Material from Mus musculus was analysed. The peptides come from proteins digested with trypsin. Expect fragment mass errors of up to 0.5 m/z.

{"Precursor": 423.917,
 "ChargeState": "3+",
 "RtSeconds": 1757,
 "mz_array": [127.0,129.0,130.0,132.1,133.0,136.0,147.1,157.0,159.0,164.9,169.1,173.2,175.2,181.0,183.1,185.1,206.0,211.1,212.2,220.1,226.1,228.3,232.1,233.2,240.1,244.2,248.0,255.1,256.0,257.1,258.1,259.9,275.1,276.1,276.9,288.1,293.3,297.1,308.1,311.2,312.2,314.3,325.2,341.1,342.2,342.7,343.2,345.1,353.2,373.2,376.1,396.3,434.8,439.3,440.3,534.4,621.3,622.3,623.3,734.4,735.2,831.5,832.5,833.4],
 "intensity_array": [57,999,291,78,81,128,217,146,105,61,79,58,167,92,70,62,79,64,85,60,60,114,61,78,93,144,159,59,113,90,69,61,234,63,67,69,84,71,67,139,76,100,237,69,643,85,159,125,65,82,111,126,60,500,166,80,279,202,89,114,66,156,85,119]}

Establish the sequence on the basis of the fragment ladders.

Charge 3+ and m/z 423.917 put the neutral mass of the precursor at 1268.729 Da.

y-ion series, C-terminus onward, starting at 19.018 (water plus a proton):
y1 147.1: +128.1 = K/Q
y2 275.1: +128.0 = K/Q
y4 534.4: +259.3 = a gap that could be C(+57.02) + V, or K/Q + M
y5 621.3: +86.9 = S
y6 734.4: +113.1 = L/I
y7 831.5: +97.1 = P
What remains between the final y ion and the whole peptide (MH+)? 438.2 = a stretch of undetermined residues

Starting from a proton (1.007), the b series reads from the N-terminus:
b2 228.3: +227.3 = a gap that could be A + R, or K/Q + V, or L/I + N
b ion 342.2: +113.9 = possibly N, or G + G
b ion 439.3: +97.1 = P

Sequence with mass gaps: <gap 227.3><gap 113.9>PPLS<gap 259.3>(K/Q)(K/Q). I and L are not distinguished.

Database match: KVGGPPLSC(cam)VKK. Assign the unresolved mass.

227.3 Da is KV, whose residues add up to 227.163.
113.9 Da is GG, whose residues add up to 114.043.
259.3 Da is C(cam)V, whose residues add up to 259.099.
Total: 1268.727 Da calculated, 1268.729 Da from the precursor.

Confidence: high, 99%
Peak identities: y1-H2O at 129.0, b4 at 342.2, b5 at 439.3, y5 at 621.3, b7 2+ or b4-NH3 at 325.2, y2 at 275.1, y1 at 147.1, b5 isotope at 440.3, y7 at 831.5, y5 2+ at 311.2, y6 at 734.4, b2 at 228.3, y7 isotope at 832.5, y4 at 534.4, y6 isotope at 735.2, b2-NH3 at 211.1, b5 2+ at 220.1